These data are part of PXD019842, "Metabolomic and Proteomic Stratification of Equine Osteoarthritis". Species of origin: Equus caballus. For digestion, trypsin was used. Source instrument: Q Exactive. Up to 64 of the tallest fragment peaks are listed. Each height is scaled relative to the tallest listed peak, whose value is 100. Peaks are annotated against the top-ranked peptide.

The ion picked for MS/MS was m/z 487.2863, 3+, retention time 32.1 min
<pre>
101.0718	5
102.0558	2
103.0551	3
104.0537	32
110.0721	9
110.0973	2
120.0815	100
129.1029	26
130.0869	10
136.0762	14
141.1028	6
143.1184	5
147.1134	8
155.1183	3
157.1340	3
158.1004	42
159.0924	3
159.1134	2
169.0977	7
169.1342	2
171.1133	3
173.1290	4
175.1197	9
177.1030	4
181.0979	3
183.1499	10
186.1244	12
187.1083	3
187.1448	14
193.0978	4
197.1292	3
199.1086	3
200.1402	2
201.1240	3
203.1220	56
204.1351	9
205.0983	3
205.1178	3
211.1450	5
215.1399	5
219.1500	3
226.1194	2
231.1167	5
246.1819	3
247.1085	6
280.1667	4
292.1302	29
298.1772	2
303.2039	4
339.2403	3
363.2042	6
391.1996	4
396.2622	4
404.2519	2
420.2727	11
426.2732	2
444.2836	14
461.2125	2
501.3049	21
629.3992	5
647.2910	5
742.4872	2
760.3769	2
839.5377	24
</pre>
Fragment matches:
- y1 +K, 147.1134
- y2 +V, 246.1819
- y4 +PT, 444.2836
- y5 +K[Carbamidomethyl], 629.3992
- y6 +L, 742.4872
- y7 +P, 839.5377
- y7^2, 420.2727
- b2 +MV, 231.1167
- y1-18, 129.1029
- y1-17, 130.0869
- y4-18, 426.2732
- a2, 203.1220
- VS-28 internal, 159.1134
- VS-18 internal, 169.0977
- VP-28 internal, 169.1342
- PT-28 internal, 171.1133
- TV-28 internal, 173.1290
- GF-28 internal, 177.1030
- PT-18 internal, 181.0979
- PL-28 internal, 183.1499
- VS internal, 187.1083
- VP internal, 197.1292
- PT internal, 199.1086
- TV internal, 201.1240
- GF internal, 205.0983
- PL internal, 211.1450
- PTV-18 internal, 280.1667
- SGF internal, 292.1302
- PTV internal, 298.1772
- VSGF internal, 391.1996
- PLK[Carbamidomethyl] internal, 396.2622
- imm M, 104.0537
- imm F, 120.0815
Sequence: MVSGFVPLK[Carbamidomethyl]PTVK
Estimated probability: 70%
Alternatives: another sequence or form [30%]
Observed mass: 1458.837 Da